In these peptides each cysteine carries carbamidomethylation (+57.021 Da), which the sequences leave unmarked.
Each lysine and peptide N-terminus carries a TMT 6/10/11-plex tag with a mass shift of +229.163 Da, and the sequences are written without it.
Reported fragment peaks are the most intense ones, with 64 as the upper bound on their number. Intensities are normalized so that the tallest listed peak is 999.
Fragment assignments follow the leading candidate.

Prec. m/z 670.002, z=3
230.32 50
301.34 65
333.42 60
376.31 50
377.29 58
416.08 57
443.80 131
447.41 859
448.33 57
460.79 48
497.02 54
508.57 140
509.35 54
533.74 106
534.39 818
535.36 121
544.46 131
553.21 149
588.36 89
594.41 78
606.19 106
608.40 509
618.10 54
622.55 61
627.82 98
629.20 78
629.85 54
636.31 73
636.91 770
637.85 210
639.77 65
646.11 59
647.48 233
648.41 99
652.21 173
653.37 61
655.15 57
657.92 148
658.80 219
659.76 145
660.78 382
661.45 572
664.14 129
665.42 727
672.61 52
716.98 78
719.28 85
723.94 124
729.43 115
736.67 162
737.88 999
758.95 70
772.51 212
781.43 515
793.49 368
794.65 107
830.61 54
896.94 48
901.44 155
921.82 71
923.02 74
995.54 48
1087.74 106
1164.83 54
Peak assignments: 737.88 is b(13)(2+), 447.41 is y(2), 534.39 is y(3), 636.91 is b(11)(2+), 665.42 is y(4), 781.43 is b(14)(2+), 608.40 is b(10)(2+), 793.49 is y(6), 647.48 is y(4)-H2O, 772.51 is b(14)-H2O(2+), 901.44 is b(7), 544.46 is b(9)(2+), 664.14 is parent-H2O(3+), 535.36 is y(3) 13C, 794.65 is y(6) 13C, 627.82 is b(11)-H2O(2+), 333.42 is y(4)(2+), 448.33 is y(2) 13C, 497.02 is y(8)(2+), 672.61 is b(12)(2+)
Sequence: HSGDFGADAQGAMSKA
Match probability: 99%
Molecular formula: C79[13C]8H136N22[15N]2O28S | Monoisotopic mass: 2006.9886 Da | Matched intensity: 59% | Bond coverage: 8 of 15 | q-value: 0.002 | Source protein: Myoglobin (Mb, P04247) | Position in protein: 120-135 | Organism: Mus musculus | Neutral mass: 2006.984 Da | Stretches of unproven order: H1-A7, K15-A16

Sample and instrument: organism=Mus musculus. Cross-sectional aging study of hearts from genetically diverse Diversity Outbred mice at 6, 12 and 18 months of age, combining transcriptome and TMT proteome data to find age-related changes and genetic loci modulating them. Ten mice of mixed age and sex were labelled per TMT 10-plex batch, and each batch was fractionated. Recorded for this sample: strain: Diversity Outbred; material: heart; mixed in run: 10 mice of ages 6, 12 and 18 months, both sexes. enzyme=trypsin. Fragmentation by CID; spectra measured on Orbitrap Fusion. Expect fragment mass errors of up to 0.5 m/z.